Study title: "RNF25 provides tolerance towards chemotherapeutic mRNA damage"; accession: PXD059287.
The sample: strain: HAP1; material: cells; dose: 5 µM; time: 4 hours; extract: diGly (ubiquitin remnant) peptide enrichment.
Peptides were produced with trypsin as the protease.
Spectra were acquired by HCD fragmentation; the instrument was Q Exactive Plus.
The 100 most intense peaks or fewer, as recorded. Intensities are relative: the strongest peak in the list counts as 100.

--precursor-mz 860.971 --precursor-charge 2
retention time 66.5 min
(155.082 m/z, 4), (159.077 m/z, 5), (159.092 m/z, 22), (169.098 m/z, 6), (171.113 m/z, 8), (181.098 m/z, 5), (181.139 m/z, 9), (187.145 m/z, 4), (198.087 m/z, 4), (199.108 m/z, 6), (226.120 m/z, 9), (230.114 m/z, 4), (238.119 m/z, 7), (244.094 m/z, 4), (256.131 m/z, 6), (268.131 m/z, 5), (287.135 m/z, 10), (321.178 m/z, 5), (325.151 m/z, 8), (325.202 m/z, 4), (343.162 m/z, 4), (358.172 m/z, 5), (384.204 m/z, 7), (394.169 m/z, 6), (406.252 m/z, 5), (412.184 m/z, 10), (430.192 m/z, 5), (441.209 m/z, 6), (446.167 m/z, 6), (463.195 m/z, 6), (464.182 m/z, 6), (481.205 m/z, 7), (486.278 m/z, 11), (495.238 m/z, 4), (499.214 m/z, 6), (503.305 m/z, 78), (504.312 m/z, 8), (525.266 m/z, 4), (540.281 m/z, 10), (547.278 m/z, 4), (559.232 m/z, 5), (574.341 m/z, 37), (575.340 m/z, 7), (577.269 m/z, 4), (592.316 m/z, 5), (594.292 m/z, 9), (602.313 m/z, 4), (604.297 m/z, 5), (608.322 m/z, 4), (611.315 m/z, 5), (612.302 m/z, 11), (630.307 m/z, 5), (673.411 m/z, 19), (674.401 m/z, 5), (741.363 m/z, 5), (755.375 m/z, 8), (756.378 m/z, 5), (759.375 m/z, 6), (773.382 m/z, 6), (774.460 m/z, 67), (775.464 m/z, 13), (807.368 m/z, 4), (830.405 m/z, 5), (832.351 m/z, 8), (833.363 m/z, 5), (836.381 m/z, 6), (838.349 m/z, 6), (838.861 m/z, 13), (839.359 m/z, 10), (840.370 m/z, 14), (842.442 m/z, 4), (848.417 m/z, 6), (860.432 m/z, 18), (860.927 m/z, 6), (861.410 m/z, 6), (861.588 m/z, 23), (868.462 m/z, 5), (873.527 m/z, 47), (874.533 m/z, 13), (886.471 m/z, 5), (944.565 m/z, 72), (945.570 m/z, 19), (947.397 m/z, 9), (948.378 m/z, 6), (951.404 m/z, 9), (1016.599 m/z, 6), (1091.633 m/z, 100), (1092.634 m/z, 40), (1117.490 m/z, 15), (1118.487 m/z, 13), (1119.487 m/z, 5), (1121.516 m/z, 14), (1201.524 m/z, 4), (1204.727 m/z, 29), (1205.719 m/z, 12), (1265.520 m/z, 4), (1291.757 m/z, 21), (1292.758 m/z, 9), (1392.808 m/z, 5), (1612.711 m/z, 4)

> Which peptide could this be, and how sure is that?
- SSGPTSLFAVTVAPPGAR[Label:13C(6)] (confidence 99%)

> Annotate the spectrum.
181.139 y1; 406.252 y4; 503.305 y5; 574.341 y6; 673.411 y7; 774.460 y8; 873.527 y9; 944.565 y10; 1091.633 y11; 1204.727 y12; 1291.757 y13; 1392.808 y14; 430.192 b5; 630.307 b7; 848.417 b9; 486.278 y5-NH3; 412.184 b5-H2O; 499.214 b6-H2O; 612.302 b7-H2O; 759.375 b8-H2O; 830.405 b9-H2O; 602.313 a7; 155.082 internal-GP; 169.098 internal-AP; 171.113 internal-AV; 181.098 internal-PT-H2O; 199.108 internal-PT; 226.120 internal-PGA; 238.119 internal-GPT-H2O; 256.131 internal-GPT; 343.162 internal-SGPT; 504.312 y5 isotope; 575.340 y6 isotope; 775.464 y8 isotope; 874.533 y9 isotope; 945.570 y10 isotope; 1092.634 y11 isotope; 1292.758 y13 isotope

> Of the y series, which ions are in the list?
y1, y4, y5, y6, y7, y8, y9, y10, y11, y12, y13 and y14.

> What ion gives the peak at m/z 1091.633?
Peak at m/z 1091.633, assigned y11: the last 11 residues (FAVTVAPPGAR), charge 1+.

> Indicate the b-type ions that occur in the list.
b5, b7 and b9.

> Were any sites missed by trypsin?
No missed sites.